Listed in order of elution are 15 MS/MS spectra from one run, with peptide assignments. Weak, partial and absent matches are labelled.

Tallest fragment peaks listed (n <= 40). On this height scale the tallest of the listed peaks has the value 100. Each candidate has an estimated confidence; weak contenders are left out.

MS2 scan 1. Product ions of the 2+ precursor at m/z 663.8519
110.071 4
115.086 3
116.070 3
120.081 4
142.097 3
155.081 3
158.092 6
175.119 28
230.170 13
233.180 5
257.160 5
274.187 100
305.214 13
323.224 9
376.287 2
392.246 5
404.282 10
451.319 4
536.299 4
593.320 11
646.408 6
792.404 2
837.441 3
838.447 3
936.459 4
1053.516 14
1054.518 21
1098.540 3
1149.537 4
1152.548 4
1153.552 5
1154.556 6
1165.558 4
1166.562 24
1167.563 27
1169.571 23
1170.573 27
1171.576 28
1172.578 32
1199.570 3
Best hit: (+304.21)-SGSGPFTDVR, almost certain, 99%
Elemental formula: C51[13C]7H92N14[15N]2O19
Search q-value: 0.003
From protein: Fibronectin (FN1, P02751)
Order not shown by the fragments: G2-S3, P5-F6, T7-D8
Labelled peaks: 274.187 y(2)+ | 175.119 y(1)+ | 1053.516 b(8)+ | 305.214 tag ion | 593.320 b(4)+ | 158.092 y(1)-NH3+ | 257.160 y(2)-NH3+ | 392.246 b(1)+ | 536.299 b(3)+ | 120.081 F immonium | 837.441 b(6)+

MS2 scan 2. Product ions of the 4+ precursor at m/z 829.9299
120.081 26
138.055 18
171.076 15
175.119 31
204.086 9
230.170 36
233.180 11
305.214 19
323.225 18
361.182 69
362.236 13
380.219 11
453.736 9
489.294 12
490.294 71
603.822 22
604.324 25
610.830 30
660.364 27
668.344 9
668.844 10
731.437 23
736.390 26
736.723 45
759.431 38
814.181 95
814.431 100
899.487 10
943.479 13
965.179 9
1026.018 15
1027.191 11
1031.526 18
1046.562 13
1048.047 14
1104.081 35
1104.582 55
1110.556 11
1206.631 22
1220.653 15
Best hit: (+304.21)-GQP(+15.99)GVM(+15.99)GFP(+15.99)GP(+15.99)K(+304.21)GNDGAP(+15.99)GK(+304.21)NGER, about even, 40%
Labelled peaks: 490.294 b(2)+ | 361.182 y(3)+ | 1104.582 y(16)++ isotope | 736.723 y(16)+++ isotope | 759.431 b(5)+ | 1104.081 y(16)++ | 175.119 y(1)+ | 660.364 b(4)+ | 120.081 F immonium | 736.390 y(16)+++ | 731.437 a(5)+ | 305.214 tag ion | 1046.562 b(8)-CH4SO+ | 362.236 b(1)+ | 1110.556 b(8)+ | 899.487 b(7)-CH4SO+

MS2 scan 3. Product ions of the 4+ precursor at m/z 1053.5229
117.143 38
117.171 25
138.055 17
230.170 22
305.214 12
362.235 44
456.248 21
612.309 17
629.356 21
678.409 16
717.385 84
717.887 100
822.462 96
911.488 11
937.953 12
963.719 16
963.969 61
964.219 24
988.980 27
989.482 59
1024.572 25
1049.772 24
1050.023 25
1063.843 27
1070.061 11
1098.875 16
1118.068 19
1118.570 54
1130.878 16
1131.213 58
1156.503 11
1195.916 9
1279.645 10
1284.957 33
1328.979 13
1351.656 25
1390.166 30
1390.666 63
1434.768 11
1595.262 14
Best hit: (+304.21)-GPP(+15.99)GPQGLP(+15.99)GLAGTAGEP(+15.99)GRDGNP(+15.99)GSDGLP(+15.99)GRDGSP(+15.99)GGK(+304.21), less likely, 35%
Labelled peaks: 717.887 y(12)++ isotope | 822.462 y(6)+ | 717.385 y(12)++ | 989.482 y(18)++ isotope | 362.235 b(1)+ | 988.980 y(18)++ | 1024.572 b(8)+ | 629.356 b(4)+ | 1118.068 b(21)++ | 678.409 y(4)+ | 305.214 tag ion | 911.488 b(7)+

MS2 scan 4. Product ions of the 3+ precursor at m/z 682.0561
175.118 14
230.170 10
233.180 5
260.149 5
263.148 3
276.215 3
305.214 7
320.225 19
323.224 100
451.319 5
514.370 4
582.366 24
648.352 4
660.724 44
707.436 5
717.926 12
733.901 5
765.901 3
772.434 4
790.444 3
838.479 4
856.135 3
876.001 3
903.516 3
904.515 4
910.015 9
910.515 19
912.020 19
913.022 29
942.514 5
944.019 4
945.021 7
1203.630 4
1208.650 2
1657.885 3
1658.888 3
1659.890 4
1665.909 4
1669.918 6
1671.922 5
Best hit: (+304.21)-GM(+15.99)TSEEK(+304.21)E(+14.02)ILIR, less likely, 15%; (+304.21)-GM(+15.99)TSE(+14.02)EK(+304.21)EILIR, less likely, 15%; (+304.21)-GM(+15.99)TSEE(+14.02)K(+304.21)EILIR, less likely, 15%
Labelled peaks, assuming the first: 660.724 precursor-CH4SO+++ | 175.118 y(1)+ | 717.926 y(9)++ | 305.214 tag ion | 1665.909 y(11)-NH3+ | 514.370 y(4)+ | 765.901 b(8)++

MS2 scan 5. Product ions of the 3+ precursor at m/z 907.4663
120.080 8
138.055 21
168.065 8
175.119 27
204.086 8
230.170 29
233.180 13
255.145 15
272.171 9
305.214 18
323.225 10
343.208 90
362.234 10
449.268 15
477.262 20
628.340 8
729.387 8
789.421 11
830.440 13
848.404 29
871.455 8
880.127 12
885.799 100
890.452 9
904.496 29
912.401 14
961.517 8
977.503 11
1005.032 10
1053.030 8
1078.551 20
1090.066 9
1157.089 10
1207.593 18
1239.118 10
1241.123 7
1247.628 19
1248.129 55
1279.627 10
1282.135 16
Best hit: (+304.21)-GDM(+15.99)SSNPAK(+304.21)ETFTTGLDAPR with an M+1 precursor, almost certain, 99%
Elemental formula: C103[13C]14H189N27[15N]4O40S
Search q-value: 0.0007
From protein: Tenascin (TNC, P24821)
Order not shown by the fragments: M3-S4, P7-K9, G15-D17
Labelled peaks: 885.799 precursor-CH4SO+++ | 343.208 y(3)+ | 848.404 b(6)-CH4SO+ | 904.496 y(14)++ | 175.119 y(1)+ | 477.262 b(2)+ | 1078.551 y(10)+ | 1207.593 y(11)+ | 305.214 tag ion | 255.145 y(2)-NH3+ | 449.268 a(2)+ | 912.401 b(6)+ | 830.440 y(8)+ | 977.503 y(9)+ | 362.234 b(1)+ | 1005.032 y(16)++ | 272.171 y(2)+ | 729.387 y(7)+ | 628.340 y(6)+ | 120.080 F immonium | 961.517 y(15)++

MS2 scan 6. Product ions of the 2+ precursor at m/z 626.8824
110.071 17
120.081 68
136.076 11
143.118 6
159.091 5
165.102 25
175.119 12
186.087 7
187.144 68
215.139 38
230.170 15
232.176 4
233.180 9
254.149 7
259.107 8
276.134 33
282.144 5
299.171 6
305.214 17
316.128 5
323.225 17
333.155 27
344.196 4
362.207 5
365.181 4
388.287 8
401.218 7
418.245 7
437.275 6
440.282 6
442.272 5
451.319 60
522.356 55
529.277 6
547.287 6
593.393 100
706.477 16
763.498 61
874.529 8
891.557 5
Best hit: TIFQGIAAK(+304.21), almost certain, 99%
Elemental formula: C52[13C]7H98N12[15N]2O15
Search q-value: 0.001
From protein: 6-phosphogluconate dehydrogenase, decarboxylating (PGD, P52209)
Order not shown by the fragments: T1-I2
Labelled peaks: 593.393 y(3)+ | 120.081 F immonium | 187.144 a(2)+ | 763.498 y(5)+ | 451.319 y(1)+ | 522.356 y(2)+ | 215.139 b(2)+ | 276.134 int(FQ) | 333.155 int(FQG) | 305.214 tag ion | 706.477 y(4)+ | 874.529 y(6)-NH3+ | 186.087 int(QG) | 299.171 int(QGI) | 547.287 b(5)+ | 529.277 b(5)-H2O+ | 362.207 b(3)+ | 891.557 y(6)+ | 344.196 b(3)-H2O+

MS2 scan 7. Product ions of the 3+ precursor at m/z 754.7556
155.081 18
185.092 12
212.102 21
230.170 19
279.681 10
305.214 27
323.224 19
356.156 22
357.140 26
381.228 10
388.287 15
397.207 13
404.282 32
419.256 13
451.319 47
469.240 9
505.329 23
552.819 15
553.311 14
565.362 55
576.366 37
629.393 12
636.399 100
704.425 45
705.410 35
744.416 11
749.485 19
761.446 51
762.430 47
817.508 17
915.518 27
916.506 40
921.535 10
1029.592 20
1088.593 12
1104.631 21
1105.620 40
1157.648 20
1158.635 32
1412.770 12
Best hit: (+304.21)-VTAQGPGLEPSGN(+0.98)IANK(+304.21), highly likely, 90%
Elemental formula: C86[13C]14H166N22[15N]4O32
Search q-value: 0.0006
From protein: Filamin-A (FLNA, P21333)
Order not shown by the fragments: P6-G7, L8-E9, P10-S11, G12-N13
Labelled peaks: 636.399 y(3)+ | 565.362 y(2)+ | 761.446 b(5)+ | 451.319 y(1)+ | 704.425 b(4)+ | 1105.620 y(8)+ | 576.366 b(3)+ | 404.282 b(1)+ | 305.214 tag ion | 915.518 b(7)+ | 357.140 int(PSGN(+0.98)) | 505.329 b(2)+ | 212.102 int(GPG) | 1157.648 b(9)+ | 749.485 y(4)+ | 155.081 int(GP) | 553.311 y(8)++ | 397.207 int(PGLE) | 1088.593 y(8)-NH3+ | 185.092 int(PS) | 744.416 b(5)-NH3+ | 921.535 y(6)+

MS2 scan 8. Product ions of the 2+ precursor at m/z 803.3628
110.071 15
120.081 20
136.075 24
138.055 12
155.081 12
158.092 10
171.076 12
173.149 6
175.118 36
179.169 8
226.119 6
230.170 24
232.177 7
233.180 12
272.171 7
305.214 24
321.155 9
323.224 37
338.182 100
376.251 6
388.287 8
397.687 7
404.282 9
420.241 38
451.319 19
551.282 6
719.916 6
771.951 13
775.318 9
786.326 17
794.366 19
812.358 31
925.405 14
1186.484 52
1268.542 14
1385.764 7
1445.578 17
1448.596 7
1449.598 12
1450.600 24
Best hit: (+304.21)-N(+0.98)MQDMVEDYR, almost certain, 99%
Elemental formula: C60[13C]7H105N15[15N]2O24S2
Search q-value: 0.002
From protein: Keratin, type II cytoskeletal 1 (KRT1, P04264)
Order not shown by the fragments: Q3-D4, V6-D8
Labelled peaks: 338.182 y(2)+ | 1186.484 y(9)+ | 420.241 b(1)+ | 175.118 y(1)+ | 812.358 y(6)+ | 305.214 tag ion | 136.075 Y immonium | 794.366 b(4)+ | 1268.542 b(8)+ | 925.405 b(5)+ | 158.092 y(1)-NH3+ | 321.155 y(2)-NH3+ | 551.282 b(2)+

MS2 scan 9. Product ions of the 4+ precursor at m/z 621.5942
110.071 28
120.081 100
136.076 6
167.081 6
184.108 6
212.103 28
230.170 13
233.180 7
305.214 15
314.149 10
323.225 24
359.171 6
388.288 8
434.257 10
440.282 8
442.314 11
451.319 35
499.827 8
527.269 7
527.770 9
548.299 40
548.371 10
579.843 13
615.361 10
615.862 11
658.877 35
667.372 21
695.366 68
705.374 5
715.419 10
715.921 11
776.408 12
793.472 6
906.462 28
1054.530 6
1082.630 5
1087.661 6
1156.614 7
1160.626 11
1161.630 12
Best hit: (+304.21)-ENFPNFLSAC(+57.02)DK(+304.21)K(+304.21) with an M+1 precursor, almost certain, 99%
Elemental formula: C93[13C]21H179N21[15N]6O31S
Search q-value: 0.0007
Order not shown by the fragments: P4-N5
Labelled peaks: 120.081 F immonium | 695.366 b(3)+ | 548.299 b(2)+ | 451.319 y(1)+ | 658.877 y(6)++ | 212.103 int(PN) | 906.462 b(5)+ | 667.372 a(3)+ | 305.214 tag ion | 579.843 y(4)++ | 615.862 y(5)++ isotope | 442.314 y(2)++ | 715.921 y(7)++ isotope | 434.257 b(1)+ | 615.361 y(5)++ | 715.419 y(7)++ | 499.827 y(3)++ | 184.108 int(PN-CO) | 359.171 int(NFP)

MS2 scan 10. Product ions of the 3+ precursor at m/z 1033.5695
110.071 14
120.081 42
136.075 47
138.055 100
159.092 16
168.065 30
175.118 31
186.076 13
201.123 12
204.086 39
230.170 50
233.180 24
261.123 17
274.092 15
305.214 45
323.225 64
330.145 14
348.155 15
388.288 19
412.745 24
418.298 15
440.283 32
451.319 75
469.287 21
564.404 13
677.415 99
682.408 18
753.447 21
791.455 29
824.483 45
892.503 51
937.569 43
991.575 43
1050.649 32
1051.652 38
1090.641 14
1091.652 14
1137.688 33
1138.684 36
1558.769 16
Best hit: (+304.21)-YTIAALLSPYSYSTTAVVTNPK(+304.21)E with an M+1 precursor, almost certain, 99%
Elemental formula: C130[13C]14H227N27[15N]4O43
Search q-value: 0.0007
From protein: Transthyretin (TTR, P02766)
Order not shown by the fragments: Y1-I3, P9-A16, P21-E23
Labelled peaks: 677.415 y(3)+ | 892.503 y(5)+ | 136.075 Y immonium | 824.483 b(5)+ | 305.214 tag ion | 937.569 b(6)+ | 991.575 y(6)+ | 1051.652 b(7)+ isotope | 1138.684 b(8)+ isotope | 1137.688 b(8)+ | 440.283 a(1)+ | 1050.649 b(7)+ | 791.455 y(4)+ | 753.447 b(4)+ | 682.408 b(3)+ | 348.155 int(SPY) | 330.145 int(SPY-H2O) | 1091.652 y(7)+ isotope | 1090.641 y(7)+

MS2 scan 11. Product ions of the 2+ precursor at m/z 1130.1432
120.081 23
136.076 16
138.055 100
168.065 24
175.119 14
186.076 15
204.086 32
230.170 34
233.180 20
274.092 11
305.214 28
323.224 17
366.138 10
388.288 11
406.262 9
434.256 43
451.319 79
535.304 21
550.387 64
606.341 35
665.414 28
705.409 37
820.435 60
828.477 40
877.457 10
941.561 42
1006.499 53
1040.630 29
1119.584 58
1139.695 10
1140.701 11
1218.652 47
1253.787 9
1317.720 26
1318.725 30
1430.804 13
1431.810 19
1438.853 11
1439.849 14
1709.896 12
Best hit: (+304.21)-ETAVDGELVVLYDVK(+304.21) with an M+1 precursor, almost certain, 99%
Elemental formula: C90[13C]14H170N18[15N]4O32
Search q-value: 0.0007
From protein: Inter-alpha-trypsin inhibitor heavy chain H2 (ITIH2, P19823)
Order not shown by the fragments: none
Labelled peaks: 451.319 y(1)+ | 550.387 y(2)+ | 820.435 b(5)+ | 1119.584 b(8)+ | 1006.499 b(7)+ | 1218.652 b(9)+ | 434.256 b(1)+ | 941.561 y(5)+ | 828.477 y(4)+ | 705.409 b(4)+ | 606.341 b(3)+ | 1318.725 b(10)+ isotope | 1040.630 y(6)+ | 305.214 tag ion | 665.414 y(3)+ | 1317.720 b(10)+ | 535.304 b(2)+ | 1431.810 b(11)+ isotope | 136.076 Y immonium | 1439.849 y(10)+ isotope | 1430.804 b(11)+ | 1438.853 y(10)+ | 1140.701 y(7)+ isotope | 877.457 b(6)+ | 1139.695 y(7)+ | 406.262 a(1)+

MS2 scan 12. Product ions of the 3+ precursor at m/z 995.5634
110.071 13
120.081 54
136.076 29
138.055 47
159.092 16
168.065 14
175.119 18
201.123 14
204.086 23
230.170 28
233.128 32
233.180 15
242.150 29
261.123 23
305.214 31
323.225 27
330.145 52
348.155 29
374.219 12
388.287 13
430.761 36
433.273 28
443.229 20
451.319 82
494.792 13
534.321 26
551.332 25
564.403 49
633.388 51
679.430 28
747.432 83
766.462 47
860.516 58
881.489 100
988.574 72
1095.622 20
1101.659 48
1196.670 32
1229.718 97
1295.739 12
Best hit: (+304.21)-QTVNLQLQPYSLVTTLN(+0.98)SDLK(+304.21), almost certain, 99%
Elemental formula: C121[13C]14H224N28[15N]4O42
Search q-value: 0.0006
From protein: Apolipoprotein B-100 (APOB, P04114)
Order not shown by the fragments: P9-L12, T15-L16
Labelled peaks: 881.489 y(5)+ | 1229.718 b(8)+ | 747.432 b(4)+ | 451.319 y(1)+ | 988.574 b(6)+ | 860.516 b(5)+ | 330.145 int(PYS-H2O) | 633.388 b(3)+ | 564.403 y(2)+ | 1101.659 b(7)+ | 766.462 y(4)+ | 233.128 int(PY-CO) | 1196.670 y(8)+ | 305.214 tag ion | 242.150 int(LQ) | 348.155 int(PYS) | 136.076 Y immonium | 679.430 y(3)+ | 433.273 b(1)+ | 534.321 b(2)+ | 261.123 int(PY) | 1095.622 y(7)+ | 201.123 int(TV) | 1295.739 y(9)+

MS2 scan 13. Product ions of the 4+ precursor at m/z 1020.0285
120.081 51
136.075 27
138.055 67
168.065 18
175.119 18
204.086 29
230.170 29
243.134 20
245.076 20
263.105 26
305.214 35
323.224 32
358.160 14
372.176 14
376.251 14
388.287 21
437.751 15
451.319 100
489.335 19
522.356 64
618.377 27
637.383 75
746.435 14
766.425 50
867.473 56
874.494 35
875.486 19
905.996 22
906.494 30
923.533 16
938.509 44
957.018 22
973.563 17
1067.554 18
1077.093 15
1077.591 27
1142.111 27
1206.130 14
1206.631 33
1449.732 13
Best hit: (+304.21)-ALEQQVEEM(+15.99)K(+304.21)TQLEELEDELQ(+0.98)ATEDAK(+304.21), about even, 50%; (+304.21)-ALEQQVEEM(+15.99)K(+304.21)TQLEELEDELQATEDAK(+304.21) with an M+1 precursor, about even, 40%; (+304.21)-ALEQQVEEM(+15.99)K(+304.21)TQ(+0.98)LEELEDELQATEDAK(+304.21), less likely, 5%
From protein: Myosin-9 (MYH9, P35579)
Labelled peaks, assuming the first: 451.319 y(1)+ | 637.383 y(3)+ | 522.356 y(2)+ | 867.473 y(5)+ | 766.425 y(4)+ | 938.509 y(6)+ | 305.214 tag ion | 874.494 b(5)+ | 1206.631 b(15)++ isotope | 906.494 b(10)++ isotope | 618.377 b(3)+ | 1077.591 b(13)++ isotope | 905.996 b(10)++ | 245.076 int(ED) | 243.134 int(LE) | 489.335 b(2)+ | 1067.554 y(7)+ | 973.563 b(6)+ | 1077.093 b(13)++ | 376.251 b(1)+ | 1206.130 b(15)++ | 372.176 int(LEE) | 358.160 int(VEE) | 746.435 b(4)+

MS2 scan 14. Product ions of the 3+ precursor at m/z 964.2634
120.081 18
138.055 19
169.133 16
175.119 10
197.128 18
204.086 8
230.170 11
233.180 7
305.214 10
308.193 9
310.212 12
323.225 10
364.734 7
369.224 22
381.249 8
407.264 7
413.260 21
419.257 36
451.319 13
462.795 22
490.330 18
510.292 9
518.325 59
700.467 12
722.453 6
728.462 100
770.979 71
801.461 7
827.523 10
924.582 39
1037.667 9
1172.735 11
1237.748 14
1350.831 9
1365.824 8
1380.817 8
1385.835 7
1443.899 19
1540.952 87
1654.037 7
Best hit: unknown

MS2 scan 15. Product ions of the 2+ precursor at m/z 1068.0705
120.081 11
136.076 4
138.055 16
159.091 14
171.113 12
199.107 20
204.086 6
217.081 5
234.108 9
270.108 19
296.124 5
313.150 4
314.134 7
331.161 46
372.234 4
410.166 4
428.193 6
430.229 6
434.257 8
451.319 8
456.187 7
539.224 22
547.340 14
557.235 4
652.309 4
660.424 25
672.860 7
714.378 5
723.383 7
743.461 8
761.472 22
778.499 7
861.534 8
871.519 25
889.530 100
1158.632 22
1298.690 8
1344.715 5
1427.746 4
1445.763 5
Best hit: (+304.21)-ELLTQPGDWTLFVPTN, almost certain, 99%
Elemental formula: C93[13C]7H152N20[15N]2O29
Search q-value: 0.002
From protein: Periostin (POSTN, Q15063)
Order not shown by the fragments: P6-D8, L11-F12, T15-N16
Labelled peaks: 889.530 b(5)+ | 331.161 y(3)+ | 660.424 b(3)+ | 871.519 b(5)-H2O+ | 761.472 b(4)+ | 1158.632 b(8)+ | 199.107 int(PT) | 270.108 int(PGD) | 159.091 W immonium | 547.340 b(2)+ | 171.113 int(PT-CO) | 120.081 F immonium | 234.108 y(2)+ | 434.257 b(1)+ | 861.534 a(5)+ | 743.461 b(4)-H2O+ | 314.134 y(3)-NH3+ | 456.187 int(PGDW) | 430.229 y(4)+ | 1445.763 b(10)+ | 217.081 y(2)-NH3+ | 1344.715 b(9)+ | 557.235 int(PGDWT) | 313.150 y(3)-H2O+ | 1427.746 b(10)-H2O+

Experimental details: The material is from Homo sapiens. Enzymatic digestion was performed using trypsin. For these measurements the instrument was Orbitrap Exploris 480 and fragmentation was done by HCD.